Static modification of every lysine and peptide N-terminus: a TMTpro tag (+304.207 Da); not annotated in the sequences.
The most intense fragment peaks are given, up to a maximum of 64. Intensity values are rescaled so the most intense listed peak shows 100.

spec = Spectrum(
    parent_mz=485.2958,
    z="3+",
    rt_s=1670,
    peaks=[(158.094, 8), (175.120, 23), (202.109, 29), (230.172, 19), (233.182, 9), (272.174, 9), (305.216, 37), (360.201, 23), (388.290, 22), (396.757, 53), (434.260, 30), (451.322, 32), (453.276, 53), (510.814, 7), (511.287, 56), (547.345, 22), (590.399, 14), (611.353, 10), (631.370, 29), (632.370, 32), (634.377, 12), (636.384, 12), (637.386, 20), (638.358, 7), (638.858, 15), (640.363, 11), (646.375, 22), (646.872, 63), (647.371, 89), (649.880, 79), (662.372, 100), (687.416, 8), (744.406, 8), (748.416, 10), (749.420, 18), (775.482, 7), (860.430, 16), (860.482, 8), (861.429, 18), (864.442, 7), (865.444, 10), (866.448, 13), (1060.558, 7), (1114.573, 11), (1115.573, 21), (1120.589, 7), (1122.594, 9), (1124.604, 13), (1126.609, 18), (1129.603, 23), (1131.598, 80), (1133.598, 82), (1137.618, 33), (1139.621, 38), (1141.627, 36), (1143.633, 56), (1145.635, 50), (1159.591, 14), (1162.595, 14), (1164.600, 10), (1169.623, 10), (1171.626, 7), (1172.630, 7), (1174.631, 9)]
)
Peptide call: ELDANRK
Match probability: 0.80
Observed mass: 1452.866 Da
Fragment matches: y(1) (451.322), y(4)(2+) (396.757), y(6)(2+) (510.814), b(1) (434.260), b(2) (547.345), b(3) (662.372), y(2)-17 (590.399), y(4)-17 (775.482), a(3) (634.377), cleaved tag (305.216)

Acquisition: The biological material was derived from Mus musculus. Experimental condition: run type: fraction series; material: cerebellum; fraction: 64. Digestion: trypsin. The fragmentation method was HCD, and the measurements were made on Orbitrap Exploris 480.